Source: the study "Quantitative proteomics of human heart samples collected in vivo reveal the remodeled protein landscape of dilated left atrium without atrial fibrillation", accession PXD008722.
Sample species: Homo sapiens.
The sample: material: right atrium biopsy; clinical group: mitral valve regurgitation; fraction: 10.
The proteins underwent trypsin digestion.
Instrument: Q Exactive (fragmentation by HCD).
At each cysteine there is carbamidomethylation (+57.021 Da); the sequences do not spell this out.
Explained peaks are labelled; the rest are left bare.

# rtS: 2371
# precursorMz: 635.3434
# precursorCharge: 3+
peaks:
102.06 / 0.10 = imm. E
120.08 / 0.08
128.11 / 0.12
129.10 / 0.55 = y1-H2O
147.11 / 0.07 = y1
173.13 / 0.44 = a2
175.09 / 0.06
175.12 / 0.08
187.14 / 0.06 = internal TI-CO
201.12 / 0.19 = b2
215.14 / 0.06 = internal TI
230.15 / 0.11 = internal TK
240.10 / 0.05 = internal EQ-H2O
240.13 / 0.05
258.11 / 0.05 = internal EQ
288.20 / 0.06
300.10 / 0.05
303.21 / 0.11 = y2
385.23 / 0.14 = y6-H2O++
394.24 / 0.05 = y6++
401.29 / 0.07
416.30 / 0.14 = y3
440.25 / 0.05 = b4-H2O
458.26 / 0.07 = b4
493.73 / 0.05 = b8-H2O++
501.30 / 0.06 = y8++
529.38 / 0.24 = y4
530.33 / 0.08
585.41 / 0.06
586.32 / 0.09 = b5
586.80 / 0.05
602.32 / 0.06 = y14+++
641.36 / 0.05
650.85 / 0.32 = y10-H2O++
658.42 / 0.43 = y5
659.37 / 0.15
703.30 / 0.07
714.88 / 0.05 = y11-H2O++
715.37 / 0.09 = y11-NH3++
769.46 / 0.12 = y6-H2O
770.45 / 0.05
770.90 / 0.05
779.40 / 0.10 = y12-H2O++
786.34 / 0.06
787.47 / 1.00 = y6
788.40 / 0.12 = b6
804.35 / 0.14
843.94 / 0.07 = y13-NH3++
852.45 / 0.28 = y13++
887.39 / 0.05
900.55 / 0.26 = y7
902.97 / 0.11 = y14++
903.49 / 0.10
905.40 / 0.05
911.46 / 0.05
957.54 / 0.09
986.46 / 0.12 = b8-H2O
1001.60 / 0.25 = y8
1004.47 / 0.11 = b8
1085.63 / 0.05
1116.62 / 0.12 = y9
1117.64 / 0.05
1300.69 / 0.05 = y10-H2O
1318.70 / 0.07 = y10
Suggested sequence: VTKEQW[+15.9949]DTIEELIRK
Confidence: 90%
Formula: C84H138N22O28; Calculated mass: 1903.0051 Da; Precursor error: +1.7 ppm; Intensity explained: 79%; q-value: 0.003; From protein: 2,4-dienoyl-CoA reductase [(3E)-enoyl-CoA-producing], mitochondrial (DECR1, Q16698); Protein's organism: Homo sapiens